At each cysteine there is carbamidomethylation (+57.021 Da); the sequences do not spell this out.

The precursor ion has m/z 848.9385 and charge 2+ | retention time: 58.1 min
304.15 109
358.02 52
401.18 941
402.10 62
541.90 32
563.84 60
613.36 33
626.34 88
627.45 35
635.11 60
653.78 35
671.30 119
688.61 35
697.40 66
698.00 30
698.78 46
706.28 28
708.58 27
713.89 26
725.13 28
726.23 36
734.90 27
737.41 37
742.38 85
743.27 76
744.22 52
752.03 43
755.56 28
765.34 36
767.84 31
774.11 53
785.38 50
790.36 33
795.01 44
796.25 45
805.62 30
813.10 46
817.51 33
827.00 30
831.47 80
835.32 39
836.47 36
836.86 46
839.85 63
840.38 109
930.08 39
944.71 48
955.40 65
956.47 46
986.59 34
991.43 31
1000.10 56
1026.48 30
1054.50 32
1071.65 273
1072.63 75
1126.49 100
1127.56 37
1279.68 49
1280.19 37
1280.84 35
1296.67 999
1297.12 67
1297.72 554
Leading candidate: RGGSSLLASNQPKPPGM
Probability correct: 0.99
Lower-ranked matches: none found
Calculated mass: 1695.8726 Da; Bonds covered: 6 of 16; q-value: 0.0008; Protein match: Small ribosomal subunit protein uS5 (AB1Y20_004069, A0AB34J8R8); Position in protein: 269-285; Taxon: Prymnesium parvum; Residues whose order the peaks leave open: R1-G3, S4-L7, S9-Q11, P12-K13, P15-M17
Explained peaks: 304.15: y3 | 401.18: y4 | 626.34: y6 | 955.40: y9 | 1026.48: y10 | 713.89: y14^2 | 671.30: b7 | 742.38: b8 | 1071.65: b11 | 1296.67: b13 | 1054.50: b11-NH3 | 1279.68: b13-NH3 | 402.10: y4 13C | 627.45: y6 13C | 956.47: y9 13C | 1072.63: b11 13C

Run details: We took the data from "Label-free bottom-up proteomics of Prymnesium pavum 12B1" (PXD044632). The sample material stems from Prymnesium parvum. Conditions of this sample: strain: 12B1; material: lyophilized cell pellet; extract: tryptic peptides (urea/SDS lysate). Enzyme used for proteolysis: trypsin. Instrument = Orbitrap Fusion; fragmentation = CID. Fragment tolerance: 0.5 m/z.